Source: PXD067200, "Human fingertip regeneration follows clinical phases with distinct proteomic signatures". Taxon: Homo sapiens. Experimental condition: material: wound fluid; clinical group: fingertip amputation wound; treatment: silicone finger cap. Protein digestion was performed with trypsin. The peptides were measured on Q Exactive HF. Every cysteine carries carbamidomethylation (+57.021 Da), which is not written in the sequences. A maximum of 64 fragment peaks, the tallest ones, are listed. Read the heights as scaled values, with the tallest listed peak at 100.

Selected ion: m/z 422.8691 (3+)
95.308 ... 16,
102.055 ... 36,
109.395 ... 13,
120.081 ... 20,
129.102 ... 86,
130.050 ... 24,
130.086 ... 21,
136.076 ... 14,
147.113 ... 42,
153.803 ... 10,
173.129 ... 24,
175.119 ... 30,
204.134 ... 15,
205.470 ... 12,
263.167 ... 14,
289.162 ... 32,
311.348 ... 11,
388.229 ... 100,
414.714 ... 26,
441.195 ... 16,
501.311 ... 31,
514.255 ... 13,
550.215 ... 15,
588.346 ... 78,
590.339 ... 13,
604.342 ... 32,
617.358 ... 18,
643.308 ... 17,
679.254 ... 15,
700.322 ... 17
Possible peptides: {"KCCTESLVNR": "almost certain"}
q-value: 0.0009
Observed mass: 1265.585 Da
Termini: one end was not made by the enzyme
Stretches of unproven order: K1-T4
Assignments:
y3	388.229
y5	588.346
immonium E	102.055
y2	289.162
y4	501.311
y1	175.119
b5	679.254
b4	550.215